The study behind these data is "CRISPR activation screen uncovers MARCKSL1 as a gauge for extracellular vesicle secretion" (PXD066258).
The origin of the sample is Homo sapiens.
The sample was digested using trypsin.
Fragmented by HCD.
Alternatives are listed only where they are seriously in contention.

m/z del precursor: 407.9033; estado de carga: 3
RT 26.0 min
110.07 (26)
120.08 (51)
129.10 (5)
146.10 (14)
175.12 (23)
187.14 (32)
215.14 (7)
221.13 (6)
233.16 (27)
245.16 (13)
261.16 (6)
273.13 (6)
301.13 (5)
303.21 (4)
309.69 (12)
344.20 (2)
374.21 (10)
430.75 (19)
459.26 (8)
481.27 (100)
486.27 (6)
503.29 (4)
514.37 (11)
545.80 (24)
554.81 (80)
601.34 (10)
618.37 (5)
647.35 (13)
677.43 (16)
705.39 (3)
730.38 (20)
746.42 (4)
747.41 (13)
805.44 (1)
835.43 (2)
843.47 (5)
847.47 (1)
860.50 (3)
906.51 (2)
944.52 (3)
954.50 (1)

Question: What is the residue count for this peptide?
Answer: Number of residues: 10.

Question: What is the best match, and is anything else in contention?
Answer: IFTIESTRVR
Assignment confidence: almost certain

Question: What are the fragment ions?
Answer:
y1: 175.12
y5: 618.37
y5^2: 309.69
y6: 747.41
y6^2: 374.21
y7: 860.50
y7^2: 430.75
y8^2: 481.27
y9^2: 554.81
b2: 261.16
y5-NH3: 601.34
y6-NH3: 730.38
y7-NH3: 843.47
y8-NH3: 944.52
y9-H2O^2: 545.80
b3-H2O: 344.20
a2: 233.16
internal-TI-CO: 187.14
internal-TI: 215.14
imm F: 120.08